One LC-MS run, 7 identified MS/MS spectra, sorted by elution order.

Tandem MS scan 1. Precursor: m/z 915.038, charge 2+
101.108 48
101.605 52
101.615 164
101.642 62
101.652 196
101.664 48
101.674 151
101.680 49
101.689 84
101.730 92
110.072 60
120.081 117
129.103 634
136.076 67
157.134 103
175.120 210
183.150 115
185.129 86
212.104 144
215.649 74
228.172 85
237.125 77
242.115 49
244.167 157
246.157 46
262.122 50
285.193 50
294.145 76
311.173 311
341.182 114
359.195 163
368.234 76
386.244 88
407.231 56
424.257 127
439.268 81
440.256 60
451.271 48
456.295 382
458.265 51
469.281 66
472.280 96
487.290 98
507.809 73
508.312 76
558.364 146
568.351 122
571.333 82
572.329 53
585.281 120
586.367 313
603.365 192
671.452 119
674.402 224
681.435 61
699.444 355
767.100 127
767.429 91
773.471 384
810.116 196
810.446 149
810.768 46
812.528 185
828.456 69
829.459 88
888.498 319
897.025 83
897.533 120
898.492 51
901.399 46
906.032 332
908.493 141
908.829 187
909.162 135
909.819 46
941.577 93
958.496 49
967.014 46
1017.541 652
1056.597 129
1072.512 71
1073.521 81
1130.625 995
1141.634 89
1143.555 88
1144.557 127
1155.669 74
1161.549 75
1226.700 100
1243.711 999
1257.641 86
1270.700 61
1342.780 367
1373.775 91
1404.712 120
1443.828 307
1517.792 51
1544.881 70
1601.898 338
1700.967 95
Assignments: y_11 at 1243.71, y_10 at 1130.63, y_9 at 1017.54, y_7 at 773.47, y_4 at 456.30, y_12 at 1342.78, b_7 at 699.44, y_15 at 1601.90, precursor-H2O 2+ at 906.03, y_8 at 888.50, y_13 at 1443.83, y_6 at 674.40, y_1 at 175.12, y_5 at 603.37, b_8 at 812.53, b_10 at 1056.60, b_6-H2O at 568.35, a_7 at 671.45, imm F at 120.08, internal IA-CO at 157.13, b_12 at 1226.70, b_5 at 487.29, y_16 at 1700.97, b_9 at 941.58, b_13 at 1373.78, b_4 at 386.24, internal IA at 185.13, b_2 at 228.17, y_4-NH3 at 439.27, b_4-H2O at 368.23, b_11 at 1155.67, y_14 at 1544.88, b_5-H2O at 469.28, b_7-H2O at 681.44, b_3 at 285.19, a_1 at 101.11, y_2 at 246.16
First choice: KVGTTVIIEDVAFPIAR (0.99)
Mods: none; Molecular formula: C84H141N21O24; Matched intensity: 54%; Bonds covered: 15 of 16; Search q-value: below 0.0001
Looks chimeric with: NPVIFLADEPTGTLDPK (2+, m/z 913.99): b_2 at 212.10, y_2 at 244.17, b_3 at 311.17, y_3 at 359.20, b_4 at 424.26, y_4 at 472.28, y_8 at 828.46, y_11 at 1143.56

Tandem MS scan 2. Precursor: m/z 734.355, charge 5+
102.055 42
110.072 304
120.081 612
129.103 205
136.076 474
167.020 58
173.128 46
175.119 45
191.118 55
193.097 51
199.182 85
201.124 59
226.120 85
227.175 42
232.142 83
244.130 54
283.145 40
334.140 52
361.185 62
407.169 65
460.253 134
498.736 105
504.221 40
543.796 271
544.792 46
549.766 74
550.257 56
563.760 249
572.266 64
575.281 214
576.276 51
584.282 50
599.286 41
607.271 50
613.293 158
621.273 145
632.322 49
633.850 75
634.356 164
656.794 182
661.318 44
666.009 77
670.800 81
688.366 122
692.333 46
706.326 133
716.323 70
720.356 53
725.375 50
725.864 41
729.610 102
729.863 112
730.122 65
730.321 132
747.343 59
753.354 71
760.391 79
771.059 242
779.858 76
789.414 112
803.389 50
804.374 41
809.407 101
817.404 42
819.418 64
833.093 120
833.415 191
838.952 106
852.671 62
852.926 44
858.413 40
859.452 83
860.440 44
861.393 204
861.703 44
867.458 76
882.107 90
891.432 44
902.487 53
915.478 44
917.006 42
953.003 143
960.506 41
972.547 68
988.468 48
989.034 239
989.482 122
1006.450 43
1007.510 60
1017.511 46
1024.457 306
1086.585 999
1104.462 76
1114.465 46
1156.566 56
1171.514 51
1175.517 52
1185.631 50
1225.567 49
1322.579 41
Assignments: y_10 at 1086.59, imm F at 120.08, imm Y at 136.08, b_9 at 1024.46, imm H at 110.07, y_10 2+ at 543.80, y_21 3+ at 771.06, y_5 at 575.28, b_8 at 861.39, y_17 2+ at 953.00, y_4 at 460.25, b_6-NH3 at 730.32, y_6 at 688.37, y_7 at 789.41, y_22 3+ at 809.41, y_24 3+ at 882.11, b_2-H2O at 226.12, y_2 at 232.14, internal PDGH at 407.17, y_3 at 361.19, internal SL at 201.12, b_6 at 747.34, b_2 at 244.13, y_8 at 902.49, internal FAD at 334.14, b_10 at 1171.51, b_5 at 584.28, internal SL-CO at 173.13, y_1 at 175.12, b_9-H2O at 1006.45, imm E at 102.06, b_7 at 804.37, b_9-NH3 2+ at 504.22
First choice: DKPWGYGGYFADPDGHPWEVAHVPSLTLDVEGR (0.99)
Mods: none; Molecular formula: C169H235N43O50; Matched intensity: 51%; Bonds covered: 19 of 32; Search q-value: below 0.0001

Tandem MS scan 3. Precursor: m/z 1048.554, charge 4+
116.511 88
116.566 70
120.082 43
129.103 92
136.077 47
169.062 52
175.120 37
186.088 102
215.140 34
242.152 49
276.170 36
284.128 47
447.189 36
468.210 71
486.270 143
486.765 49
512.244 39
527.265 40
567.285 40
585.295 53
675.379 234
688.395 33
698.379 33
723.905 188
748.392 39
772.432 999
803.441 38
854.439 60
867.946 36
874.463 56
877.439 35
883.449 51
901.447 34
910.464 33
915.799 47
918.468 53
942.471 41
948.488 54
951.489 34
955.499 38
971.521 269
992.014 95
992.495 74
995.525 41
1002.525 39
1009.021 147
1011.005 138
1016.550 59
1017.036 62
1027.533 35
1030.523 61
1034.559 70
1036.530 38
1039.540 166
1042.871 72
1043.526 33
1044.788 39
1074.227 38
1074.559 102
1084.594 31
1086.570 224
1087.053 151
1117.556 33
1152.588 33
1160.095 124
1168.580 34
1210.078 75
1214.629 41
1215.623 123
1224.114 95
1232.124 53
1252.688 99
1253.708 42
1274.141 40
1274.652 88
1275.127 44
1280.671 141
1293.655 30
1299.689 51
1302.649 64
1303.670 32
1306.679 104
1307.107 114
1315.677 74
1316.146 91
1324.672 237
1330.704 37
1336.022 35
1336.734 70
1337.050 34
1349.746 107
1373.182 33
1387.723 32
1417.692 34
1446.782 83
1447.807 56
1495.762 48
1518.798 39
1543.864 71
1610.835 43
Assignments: y_15 2+ at 772.43, y_9 at 971.52, b_22 2+ at 1324.67, y_13 2+ at 675.38, y_14 2+ at 723.91, y_9 2+ at 486.27, b_17 2+ at 1011.01, y_13 at 1349.75, b_2 at 186.09, b_28 3+ M+1 at 1074.56, y_12 at 1252.69, b_22-NH3 2+ at 1316.15, y_33 3+ at 1274.65, y_14 at 1446.78, b_20 2+ at 1210.08, y_15 at 1543.86, b_11-H2O at 1302.65, y_8 at 874.46, b_2-NH3 at 169.06, b_22 3+ at 883.45, b_23 3+ at 915.80, imm Y at 136.08, internal PAD at 284.13, imm F at 120.08, b_28 2+ at 1610.84, b_21 2+ at 1274.14, internal PWDK at 527.27, b_27 3+ at 1036.53, b_28 3+ at 1074.23, y_7 at 803.44, y_1 at 175.12, y_2 at 276.17, internal PSFD at 447.19, b_14 2+ at 867.95, y_35 3+ at 1336.02, b_31 3+ at 1168.58, b_12-H2O at 1417.69, y_6 at 688.40, b_23 2+ at 1373.18, b_19 2+ at 1152.59, y_34 3+ at 1303.67, y_10 at 1084.59
First choice: GQPSFDKQYLRDWLSAQPWDKTPPPPALPADVIAETR (0.90)
Mods: none; Molecular formula: C192H288N50O56; Matched intensity: 52%; Bonds covered: 19 of 36; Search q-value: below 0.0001

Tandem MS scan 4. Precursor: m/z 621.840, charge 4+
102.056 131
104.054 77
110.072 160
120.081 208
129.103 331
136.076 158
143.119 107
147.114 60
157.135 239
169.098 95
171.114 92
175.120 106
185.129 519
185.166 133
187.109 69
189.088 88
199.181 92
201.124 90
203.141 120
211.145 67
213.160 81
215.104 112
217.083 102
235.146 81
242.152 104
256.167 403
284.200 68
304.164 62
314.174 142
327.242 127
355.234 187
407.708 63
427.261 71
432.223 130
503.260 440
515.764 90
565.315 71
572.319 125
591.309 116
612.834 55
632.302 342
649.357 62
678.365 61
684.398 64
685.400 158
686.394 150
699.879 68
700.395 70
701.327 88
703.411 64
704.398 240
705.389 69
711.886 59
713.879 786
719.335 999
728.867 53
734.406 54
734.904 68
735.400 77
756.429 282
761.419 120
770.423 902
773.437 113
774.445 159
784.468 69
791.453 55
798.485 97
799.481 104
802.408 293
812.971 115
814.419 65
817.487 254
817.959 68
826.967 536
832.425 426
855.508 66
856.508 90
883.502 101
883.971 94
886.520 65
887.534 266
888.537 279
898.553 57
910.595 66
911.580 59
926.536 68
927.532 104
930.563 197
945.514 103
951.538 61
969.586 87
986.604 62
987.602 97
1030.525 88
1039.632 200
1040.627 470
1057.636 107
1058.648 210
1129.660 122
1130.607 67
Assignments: y_6 at 719.34, b_13 2+ at 770.42, b_12 2+ at 713.88, b_14 2+ at 826.97, y_4 at 503.26, y_7 at 832.43, y_5 at 632.30, imm Y at 136.08, imm E at 102.06, y_3 at 432.22, b_13-H2O 2+ at 761.42, y_1 at 175.12, y_8 at 945.51, b_15 2+ at 883.50, b_2 at 169.10, y_6-H2O at 701.33, b_14-H2O 2+ at 817.96, y_7-H2O 2+ at 407.71, b_11 2+ at 649.36, y_2 at 304.16
First choice: APLKYDGLRPWEILLSEAQER (0.99)
Mods: none; Molecular formula: C113H178N30O33; Matched intensity: 36%; Bonds covered: 11 of 20; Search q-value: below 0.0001
Looks chimeric with: DVVILLDSITR (2+, m/z 622.37): b_2 at 215.10, b_3 at 314.17, b_4 at 427.26, y_5 at 591.31, y_6 at 704.40, y_7 at 817.49, y_8 at 930.56

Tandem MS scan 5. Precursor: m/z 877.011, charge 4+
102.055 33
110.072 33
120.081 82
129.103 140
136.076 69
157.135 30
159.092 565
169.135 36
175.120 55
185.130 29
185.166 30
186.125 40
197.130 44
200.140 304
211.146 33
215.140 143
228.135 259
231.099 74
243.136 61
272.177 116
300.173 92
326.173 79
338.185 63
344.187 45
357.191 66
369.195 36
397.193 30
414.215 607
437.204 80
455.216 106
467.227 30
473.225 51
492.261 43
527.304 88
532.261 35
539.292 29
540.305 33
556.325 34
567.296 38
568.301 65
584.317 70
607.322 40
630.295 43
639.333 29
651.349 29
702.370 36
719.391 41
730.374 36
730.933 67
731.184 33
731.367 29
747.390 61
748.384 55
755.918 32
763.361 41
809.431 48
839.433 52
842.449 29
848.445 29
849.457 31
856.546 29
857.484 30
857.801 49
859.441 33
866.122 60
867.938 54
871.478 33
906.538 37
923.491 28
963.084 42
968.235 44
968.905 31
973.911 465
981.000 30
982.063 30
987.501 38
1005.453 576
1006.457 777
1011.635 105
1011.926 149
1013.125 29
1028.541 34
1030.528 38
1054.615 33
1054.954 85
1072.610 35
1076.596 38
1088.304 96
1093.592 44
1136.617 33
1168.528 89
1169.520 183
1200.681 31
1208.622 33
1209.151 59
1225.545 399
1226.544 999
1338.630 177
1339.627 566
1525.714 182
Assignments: y_26 3+ at 973.91, a_2 at 215.14, b_4-H2O at 455.22, y_29 3+ at 1088.30, y_28 3+ M+1 at 1054.95, imm F at 120.08, b_3-H2O at 326.17, b_5-H2O at 568.30, b_2 at 243.14, y_1 at 175.12, b_4 at 473.23, b_3 at 344.19, y_17 2+ at 963.08, y_16 2+ at 906.54, y_9 at 1072.61, y_28 3+ at 1054.62, a_1 at 102.06, y_7 at 856.55
First choice: ELTELPVEELAEKVIAGEIKIKDTPIKPVFR (0.90)
Mods: none; Molecular formula: C161H270N38O48; Matched intensity: 15%; Bonds covered: 9 of 30; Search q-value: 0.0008
Looks chimeric with: NLWLGYPFMYEYR (2+, m/z 876.42): b_2 at 228.14, y_2 at 338.19, b_3 at 414.22, y_3 at 467.23, b_4 at 527.30, y_4 at 630.30, b_6 at 747.39, y_7 at 1005.45, y_9 at 1225.55, y_10 at 1338.63

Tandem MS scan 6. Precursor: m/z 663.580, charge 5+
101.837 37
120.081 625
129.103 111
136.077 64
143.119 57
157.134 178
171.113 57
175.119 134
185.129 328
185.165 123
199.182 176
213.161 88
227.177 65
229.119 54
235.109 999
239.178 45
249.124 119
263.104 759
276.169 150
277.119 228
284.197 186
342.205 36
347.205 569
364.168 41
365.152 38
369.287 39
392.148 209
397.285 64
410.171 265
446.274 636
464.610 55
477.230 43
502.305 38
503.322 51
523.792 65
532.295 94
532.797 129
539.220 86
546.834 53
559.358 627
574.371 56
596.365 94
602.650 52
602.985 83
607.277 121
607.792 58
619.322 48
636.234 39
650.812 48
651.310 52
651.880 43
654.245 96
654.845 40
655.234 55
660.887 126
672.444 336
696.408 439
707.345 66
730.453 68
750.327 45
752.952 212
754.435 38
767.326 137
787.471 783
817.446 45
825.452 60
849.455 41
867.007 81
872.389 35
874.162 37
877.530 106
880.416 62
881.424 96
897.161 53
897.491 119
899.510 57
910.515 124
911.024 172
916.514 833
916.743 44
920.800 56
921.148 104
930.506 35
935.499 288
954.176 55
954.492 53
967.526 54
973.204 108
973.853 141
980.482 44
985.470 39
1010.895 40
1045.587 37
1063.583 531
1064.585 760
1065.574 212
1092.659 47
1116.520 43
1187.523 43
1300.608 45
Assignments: imm F at 120.08, y_13 2+ at 696.41, b_2 at 185.13, y_27 3+ at 935.50, y_14 2+ at 752.95, b_3 at 284.20, a_2 at 157.13, y_17 2+ M+1 at 911.02, y_1 at 175.12, y_12 2+ at 660.89, y_17 2+ at 910.52, y_26 3+ M+1 at 897.49, y_28 3+ at 973.20, y_8 at 877.53, y_11 2+ at 596.37, y_16 2+ at 867.01, y_7 at 730.45, b_4 at 397.29, y_5 at 574.37, y_13 3+ at 464.61, y_26 3+ at 897.16, y_10 2+ at 546.83, y_9 2+ at 503.32, y_10 at 1092.66, y_12-H2O 2+ at 651.88, y_29 3+ at 1010.90, a_4 at 369.29, y_14 3+ at 502.31, internal LID at 342.21
First choice: LAVLIDADNAKADAISDLLAEVSKFGVATVKR (0.99)
Mods: none; Molecular formula: C147H249N39O47; Matched intensity: 25%; Bonds covered: 17 of 31; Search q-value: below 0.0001
Looks chimeric with: DFFEDLLVATR (2+, m/z 663.35): b_2 at 263.10, y_2 at 276.17, y_3 at 347.21, b_3 at 410.17, y_4 at 446.27, b_4 at 539.22, y_5 at 559.36, b_5 at 654.25, y_6 at 672.44, b_6 at 767.33, y_7 at 787.47, b_7 at 880.42, y_8 at 916.51, y_9 at 1063.58

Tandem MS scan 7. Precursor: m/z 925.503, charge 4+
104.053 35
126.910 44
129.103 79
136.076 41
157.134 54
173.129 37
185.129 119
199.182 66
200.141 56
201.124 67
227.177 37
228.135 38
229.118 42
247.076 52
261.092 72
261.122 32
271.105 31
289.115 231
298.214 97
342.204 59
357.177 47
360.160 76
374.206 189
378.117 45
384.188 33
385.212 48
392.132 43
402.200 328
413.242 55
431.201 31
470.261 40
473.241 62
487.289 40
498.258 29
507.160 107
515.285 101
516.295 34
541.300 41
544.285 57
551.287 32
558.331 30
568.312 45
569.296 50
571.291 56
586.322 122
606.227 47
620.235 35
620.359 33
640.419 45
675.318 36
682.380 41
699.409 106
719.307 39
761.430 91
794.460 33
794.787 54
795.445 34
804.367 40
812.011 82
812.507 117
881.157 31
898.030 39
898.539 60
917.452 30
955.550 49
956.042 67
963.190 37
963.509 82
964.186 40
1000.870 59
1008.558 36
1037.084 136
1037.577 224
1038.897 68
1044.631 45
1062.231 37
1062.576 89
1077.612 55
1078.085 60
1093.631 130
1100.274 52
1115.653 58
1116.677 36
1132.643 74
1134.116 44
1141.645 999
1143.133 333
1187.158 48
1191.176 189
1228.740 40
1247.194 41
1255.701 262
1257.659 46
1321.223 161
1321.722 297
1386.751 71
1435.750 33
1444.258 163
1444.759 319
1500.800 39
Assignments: y_19 2+ at 1141.65, b_4 at 402.20, y_24 2+ M+1 at 1444.76, y_22 2+ M+1 at 1321.72, y_21 2+ at 1255.70, b_3 at 289.12, y_20 2+ at 1191.18, a_4 at 374.21, y_24 2+ at 1444.26, y_22 2+ at 1321.22, b_6 at 586.32, internal IA at 185.13, internal DMME at 507.16, b_7 at 699.41, b_5 at 515.29, internal IIA at 298.21, y_19 3+ at 761.43, y_1-H2O at 129.10, internal IDM at 360.16, y_9 at 1132.64, internal ME at 261.09, y_23 2+ at 1386.75, internal ID-CO at 201.12, internal II-CO at 199.18, internal LID at 342.20, y_25 3+ at 1000.87, internal NI-CO at 200.14, internal ALID at 413.24, internal IA-CO at 157.13, internal DM at 247.08, b_6-NH3 at 569.30, b_6-H2O at 568.31, internal DMM at 378.12, internal MME at 392.13, internal ID at 229.12, b_7-NH3 at 682.38, y_21-NH3 2+ at 1247.19, a_5 at 487.29, y_25 2+ at 1500.80, internal NI at 228.14, y_27 3+ at 1062.23, internal II at 227.18, imm M at 104.05, b_4-H2O at 384.19, y_24-NH3 2+ at 1435.75, y_20 3+ at 794.46, a_3 at 261.12, y_22 3+ at 881.16, b_3-H2O at 271.11, a_6 at 558.33, b_5-NH3 at 498.26
First choice: SSNIIALIDMMEVPAVQLQEIRDKIRDQMTLK (0.90)
Mods: none; Molecular formula: C159H276N44O50S3; Matched intensity: 64%; Bonds covered: 12 of 31; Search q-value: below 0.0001

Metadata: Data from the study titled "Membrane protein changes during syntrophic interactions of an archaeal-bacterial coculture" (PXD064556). Organisms in this study: Nitratidesulfovibrio vulgaris str. Hildenborough and Methanococcus maripaludis S2. Recorded for this sample: material: whole cells; medium: CCMA medium, anaerobic, 37 °C; time: stationary phase. Digested with trypsin. Fragment spectra were generated by HCD and measured on Orbitrap Exploris 480.